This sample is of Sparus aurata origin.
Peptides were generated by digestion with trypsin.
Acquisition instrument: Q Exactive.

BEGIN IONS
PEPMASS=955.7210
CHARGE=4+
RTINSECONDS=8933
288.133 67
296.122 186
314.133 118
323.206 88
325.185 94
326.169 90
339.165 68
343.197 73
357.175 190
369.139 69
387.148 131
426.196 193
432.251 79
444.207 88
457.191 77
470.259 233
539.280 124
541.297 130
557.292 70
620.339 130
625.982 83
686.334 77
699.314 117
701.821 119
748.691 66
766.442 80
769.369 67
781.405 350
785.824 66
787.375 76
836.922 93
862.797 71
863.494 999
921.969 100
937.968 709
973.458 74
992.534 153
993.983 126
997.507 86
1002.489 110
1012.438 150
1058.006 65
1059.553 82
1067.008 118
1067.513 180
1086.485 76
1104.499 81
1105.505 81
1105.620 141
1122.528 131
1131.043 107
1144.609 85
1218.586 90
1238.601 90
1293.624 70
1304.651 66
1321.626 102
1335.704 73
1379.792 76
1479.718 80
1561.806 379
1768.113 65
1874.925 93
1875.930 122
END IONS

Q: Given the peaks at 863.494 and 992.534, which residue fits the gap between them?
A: Between the peaks lies a gap of 129.040, matching glutamate (E), for which the residue mass is 129.043.

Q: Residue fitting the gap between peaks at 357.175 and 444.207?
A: Delta = 87.032; match: serine (S) (residue mass 87.032).

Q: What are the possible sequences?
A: DLQSLETWMLQTLQEEPSEPETELEPPKAPEPK
P(correct): 99%

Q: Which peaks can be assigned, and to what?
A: 863.494 y8; 937.968 y17++; 1561.806 y14; 781.405 y14++; 470.259 y4; 426.196 b4-H2O; 357.175 b3; 296.122 int(EPS-H2O); 1067.513 y19++ iso1; 992.534 y9; 1105.620 y10; 1122.528 y20-NH3++; 387.148 int(QEE); 541.297 y5; 620.339 int(PPKAPE); 993.983 y18-NH3++; 539.280 b5-H2O; 1875.930 y17 iso1; 1067.008 y19++; 314.133 int(EPS); 699.314 int(PETELE); 1002.489 y18++; 1131.043 y20++; 325.185 int(LQT-H2O); 836.922 y15-H2O++; 1874.925 y17; 444.207 b4; 323.206 int(PPK); 1105.505 b9 iso1; 1104.499 b9; 766.442 y7; 432.251 y8++; 686.334 b6; 457.191 int(EPET); 787.375 b7; 1086.485 b9-H2O; 973.458 b8; 1335.704 y12; 343.197 int(LQT); 557.292 b5; 1293.624 y23-NH3++; 369.139 int(QEE-H2O); 339.165 b3-H2O; 288.133 int(TW); 769.369 b7-H2O; 1058.006 y19-H2O++